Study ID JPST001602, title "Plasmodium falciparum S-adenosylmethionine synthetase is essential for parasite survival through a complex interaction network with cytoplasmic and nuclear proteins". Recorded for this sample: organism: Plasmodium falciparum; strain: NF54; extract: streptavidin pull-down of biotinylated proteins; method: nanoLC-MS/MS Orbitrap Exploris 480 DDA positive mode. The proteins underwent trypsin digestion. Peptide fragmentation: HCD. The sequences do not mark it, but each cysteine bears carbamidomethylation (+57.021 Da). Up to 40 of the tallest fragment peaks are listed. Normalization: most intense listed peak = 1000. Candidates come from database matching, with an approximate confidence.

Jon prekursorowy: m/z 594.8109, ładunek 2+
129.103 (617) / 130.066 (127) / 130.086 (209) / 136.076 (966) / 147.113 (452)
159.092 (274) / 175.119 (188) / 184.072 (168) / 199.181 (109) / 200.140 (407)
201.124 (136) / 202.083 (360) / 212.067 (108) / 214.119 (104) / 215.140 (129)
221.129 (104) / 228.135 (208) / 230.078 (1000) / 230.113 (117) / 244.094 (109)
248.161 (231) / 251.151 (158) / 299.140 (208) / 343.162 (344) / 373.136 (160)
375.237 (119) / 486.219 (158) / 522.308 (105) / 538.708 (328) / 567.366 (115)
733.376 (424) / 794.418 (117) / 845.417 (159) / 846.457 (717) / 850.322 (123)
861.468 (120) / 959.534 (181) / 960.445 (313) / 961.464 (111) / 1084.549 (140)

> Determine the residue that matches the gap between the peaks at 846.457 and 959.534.
They sit 113.077 apart, and that matches leucine or isoleucine (L/I) (residue mass 113.084).

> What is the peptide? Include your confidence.
NDILNEEITK
Probability: 99%

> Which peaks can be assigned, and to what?
129.103	y1-18
130.086	y1-17
147.113	y1
202.083	a2
212.067	b2-18
230.078	b2
248.161	y2
343.162	b3
373.136	internal NEE
486.219	internal LNEE
733.376	y6
846.457	y7
959.534	y8

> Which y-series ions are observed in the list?
y1, y2, y6, y7 and y8.

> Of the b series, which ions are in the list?
b2 and b3.

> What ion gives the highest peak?
m/z 230.078 is b2: the first 2 residues (ND), charge 1+.

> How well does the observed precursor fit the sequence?
A theoretical m/z of 594.8090 puts the error at +3.2 ppm.